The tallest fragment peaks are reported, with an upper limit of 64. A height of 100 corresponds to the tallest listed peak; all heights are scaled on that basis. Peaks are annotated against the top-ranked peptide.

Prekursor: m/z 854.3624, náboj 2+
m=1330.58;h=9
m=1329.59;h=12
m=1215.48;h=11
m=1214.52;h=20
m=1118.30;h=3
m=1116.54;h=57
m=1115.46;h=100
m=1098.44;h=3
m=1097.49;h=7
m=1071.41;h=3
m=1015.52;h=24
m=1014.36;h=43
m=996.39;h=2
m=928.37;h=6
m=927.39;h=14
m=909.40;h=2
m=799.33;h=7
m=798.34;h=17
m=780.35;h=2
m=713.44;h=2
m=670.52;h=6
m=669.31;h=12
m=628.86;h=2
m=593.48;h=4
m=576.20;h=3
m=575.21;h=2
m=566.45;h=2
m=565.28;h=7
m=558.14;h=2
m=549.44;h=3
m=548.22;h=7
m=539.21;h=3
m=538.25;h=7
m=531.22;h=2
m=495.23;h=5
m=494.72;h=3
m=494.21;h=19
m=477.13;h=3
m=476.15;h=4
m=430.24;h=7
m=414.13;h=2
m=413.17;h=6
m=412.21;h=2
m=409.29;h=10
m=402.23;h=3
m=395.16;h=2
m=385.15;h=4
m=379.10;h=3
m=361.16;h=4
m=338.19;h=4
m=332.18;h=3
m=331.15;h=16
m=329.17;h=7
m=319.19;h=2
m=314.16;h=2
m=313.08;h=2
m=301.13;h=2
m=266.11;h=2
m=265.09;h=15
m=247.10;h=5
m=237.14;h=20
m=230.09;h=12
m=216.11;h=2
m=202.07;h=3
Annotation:
237.14 a2
247.10 b2-H2O
265.09 b2
338.19 y2
361.16 b3-H2O
379.10 b3
409.29 y3
476.15 b4-H2O
494.21 b4
538.25 y4
539.21 y4+i
565.28 a5
575.21 b5-H2O
576.20 b5-NH3
669.31 y5
780.35 y6-H2O
798.34 y6
799.33 y6+i
909.40 y7-H2O
927.39 y7
928.37 y7+i
996.39 y8-H2O
1014.36 y8
1015.52 y8+i
1097.49 y9-H2O
1115.46 y9
1116.54 y9+i
1214.52 y10
1215.48 y10+i
1329.59 y11
1330.58 y11+i
Putative peptide: YTNDVTSEEMEAYR
How sure: near certain
PTMs: none
Monoisotopic mass: 1706.7094 Da
Intensity explained: 78%
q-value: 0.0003
Precursor neutral mass: 1706.710 Da
Stretches of unproven order: Y1-T2, Y13-R14

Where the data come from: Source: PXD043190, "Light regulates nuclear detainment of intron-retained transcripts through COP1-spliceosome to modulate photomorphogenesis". Sample: Arabidopsis thaliana. The sample: genotype: DCS5 overexpression (YFP tag); treatment: immunoprecipitation bait DCS5 (YFP tag). The proteins underwent trypsin digestion. Which instrument and fragmentation? Orbitrap Fusion and HCD. MS2 resolution: low (0.5 m/z tolerance).